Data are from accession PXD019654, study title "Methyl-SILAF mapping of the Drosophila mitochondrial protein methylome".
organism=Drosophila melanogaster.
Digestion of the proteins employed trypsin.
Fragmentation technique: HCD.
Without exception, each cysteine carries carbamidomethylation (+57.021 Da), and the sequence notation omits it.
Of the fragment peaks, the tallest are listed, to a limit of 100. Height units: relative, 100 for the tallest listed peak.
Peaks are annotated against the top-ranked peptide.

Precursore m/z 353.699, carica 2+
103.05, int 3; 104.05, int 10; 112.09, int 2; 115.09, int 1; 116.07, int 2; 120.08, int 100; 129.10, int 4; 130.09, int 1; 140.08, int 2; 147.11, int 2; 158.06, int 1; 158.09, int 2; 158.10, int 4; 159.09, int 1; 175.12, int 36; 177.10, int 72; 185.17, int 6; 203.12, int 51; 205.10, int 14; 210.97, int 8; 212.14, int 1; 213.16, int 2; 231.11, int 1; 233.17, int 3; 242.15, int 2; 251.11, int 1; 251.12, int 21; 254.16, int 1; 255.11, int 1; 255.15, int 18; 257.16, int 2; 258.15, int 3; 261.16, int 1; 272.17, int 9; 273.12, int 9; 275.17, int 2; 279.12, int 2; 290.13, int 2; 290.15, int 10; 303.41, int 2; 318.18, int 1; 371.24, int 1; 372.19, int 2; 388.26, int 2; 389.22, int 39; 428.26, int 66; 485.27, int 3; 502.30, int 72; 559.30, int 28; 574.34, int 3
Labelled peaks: Imm-F 120.08; y1-H2O 129.10; y1-NH3 130.09; y1 147.11; y2 261.16; b3 318.18; y4-NH3 372.19; b4 389.22
Proposed sequence: LGFAGNK - 60%
Measured neutral mass: 705.383 Da